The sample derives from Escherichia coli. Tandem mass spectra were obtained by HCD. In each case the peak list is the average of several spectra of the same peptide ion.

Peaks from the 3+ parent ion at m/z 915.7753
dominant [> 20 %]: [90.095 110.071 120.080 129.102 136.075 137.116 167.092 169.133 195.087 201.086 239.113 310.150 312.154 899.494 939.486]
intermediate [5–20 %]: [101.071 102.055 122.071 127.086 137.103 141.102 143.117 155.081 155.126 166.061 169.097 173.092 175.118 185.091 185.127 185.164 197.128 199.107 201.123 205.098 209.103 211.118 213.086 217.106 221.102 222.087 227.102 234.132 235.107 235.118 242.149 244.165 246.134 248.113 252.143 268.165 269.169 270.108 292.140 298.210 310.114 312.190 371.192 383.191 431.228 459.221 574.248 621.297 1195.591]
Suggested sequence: THAPVDFDTAVASTITSH[Carbamidomethyl]D[Carbamidomethyl]AGYINK (30%); else THAPVDFD[Carbamidomethyl]TAVASTITSH[Carbamidomethyl]DAGYINK (20%); else something else (50%)
The site of the modification is ambiguous.
Peaks accounted for for the first candidate:
mz,ion
239.11,b2
310.15,b3
110.07,imm H
312.15,internal PVD
129.10,y1-H2O
120.08,imm F
136.08,imm Y
574.25,internal PVDFD
292.14,b3-H2O
221.10,b2-H2O
242.15,internal AVA
383.19,internal APVD
211.12,a2
459.22,internal PVDF
621.30,b6
268.17,internal APV